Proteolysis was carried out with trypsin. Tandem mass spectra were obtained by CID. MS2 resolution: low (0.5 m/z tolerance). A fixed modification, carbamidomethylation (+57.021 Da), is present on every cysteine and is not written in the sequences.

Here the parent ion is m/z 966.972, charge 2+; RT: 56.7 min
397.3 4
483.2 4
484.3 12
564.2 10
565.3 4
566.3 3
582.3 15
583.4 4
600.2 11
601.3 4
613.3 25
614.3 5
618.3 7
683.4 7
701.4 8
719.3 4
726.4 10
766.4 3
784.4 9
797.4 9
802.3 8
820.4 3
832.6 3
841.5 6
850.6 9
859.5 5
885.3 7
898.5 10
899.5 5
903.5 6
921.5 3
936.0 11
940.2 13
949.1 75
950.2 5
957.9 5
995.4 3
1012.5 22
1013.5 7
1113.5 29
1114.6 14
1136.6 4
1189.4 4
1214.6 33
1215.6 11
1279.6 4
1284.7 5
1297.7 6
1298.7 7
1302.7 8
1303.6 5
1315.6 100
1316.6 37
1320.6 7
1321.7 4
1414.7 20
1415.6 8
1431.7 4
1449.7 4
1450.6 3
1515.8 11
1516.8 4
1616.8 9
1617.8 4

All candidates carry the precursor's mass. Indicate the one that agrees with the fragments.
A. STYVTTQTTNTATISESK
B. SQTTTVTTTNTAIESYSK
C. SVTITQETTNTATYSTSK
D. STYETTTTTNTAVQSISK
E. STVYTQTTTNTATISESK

SQTTTVTTTNTAIESYSK, choice B. Matched b and y ions stand at 1 for A, 21 for B, 3 for C, 4 for D and 1 for E.

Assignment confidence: confident
Fragment assignments: 397.3: y3; 484.3: y4; 600.2: b6-H2O; 613.3: y5; 614.3: y5 M+1; 618.3: b6; 701.4: b7-H2O; 719.3: b7; 726.4: y6; 797.4: y7; 802.3: b8-H2O; 820.4: b8; 850.6: y16-H2O^2+; 859.5: y16^2+; 898.5: y8; 899.5: y8 M+1; 903.5: b9-H2O; 921.5: b9; 995.4: y9-NH3; 1012.5: y9; 1013.5: y9 M+1; 1113.5: y10; 1114.6: y10 M+1; 1136.6: b11; 1214.6: y11; 1215.6: y11 M+1; 1297.7: y12-H2O; 1302.7: b13-H2O; 1315.6: y12; 1316.6: y12 M+1; 1320.6: b13; 1321.7: b13 M+1; 1414.7: y13; 1415.6: y13 M+1; 1431.7: b14-H2O; 1449.7: b14; 1450.6: b14 M+1; 1515.8: y14; 1516.8: y14 M+1; 1616.8: y15; 1617.8: y15 M+1